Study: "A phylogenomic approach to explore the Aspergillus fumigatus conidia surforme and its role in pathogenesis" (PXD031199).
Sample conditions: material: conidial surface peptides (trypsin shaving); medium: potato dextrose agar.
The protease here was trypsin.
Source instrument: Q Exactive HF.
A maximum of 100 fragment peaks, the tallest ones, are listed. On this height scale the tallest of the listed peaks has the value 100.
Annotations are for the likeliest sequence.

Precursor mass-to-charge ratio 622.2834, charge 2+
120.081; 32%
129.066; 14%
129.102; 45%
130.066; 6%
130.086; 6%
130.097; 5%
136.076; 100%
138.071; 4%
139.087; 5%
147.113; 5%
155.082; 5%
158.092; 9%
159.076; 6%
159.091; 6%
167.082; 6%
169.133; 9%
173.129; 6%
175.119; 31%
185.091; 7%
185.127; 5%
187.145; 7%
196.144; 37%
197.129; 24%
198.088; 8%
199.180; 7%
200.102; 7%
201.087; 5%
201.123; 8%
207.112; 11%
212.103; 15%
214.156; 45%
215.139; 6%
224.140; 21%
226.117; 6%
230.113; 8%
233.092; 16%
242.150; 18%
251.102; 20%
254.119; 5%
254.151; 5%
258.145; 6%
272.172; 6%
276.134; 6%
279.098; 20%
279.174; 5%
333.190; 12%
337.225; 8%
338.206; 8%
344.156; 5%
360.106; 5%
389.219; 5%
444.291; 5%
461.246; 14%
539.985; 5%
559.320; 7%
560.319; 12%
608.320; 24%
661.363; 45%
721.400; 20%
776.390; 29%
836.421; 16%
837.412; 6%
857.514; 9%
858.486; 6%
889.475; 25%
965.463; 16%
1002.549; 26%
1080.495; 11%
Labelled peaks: 120.08 is immonium F, 136.08 is immonium Y, 158.09 is y1-NH3, 175.12 is y1, 251.10 is a2, 279.10 is b2, 333.19 is y3, 360.11 is internal-DED, 389.22 is internal-LFQ, 461.25 is y4, 608.32 is y5, 721.40 is y6, 836.42 is y7, 965.46 is y8, 1080.50 is y9
First choice: YDEDLFQTGR, probability 99%
Calculated monoisotopic mass: 1242.5517 Da | Precursor error: +0.5 ppm | Backbone bonds with an ion: 8 of 9 | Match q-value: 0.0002 | Stretches of unproven order: T8-G9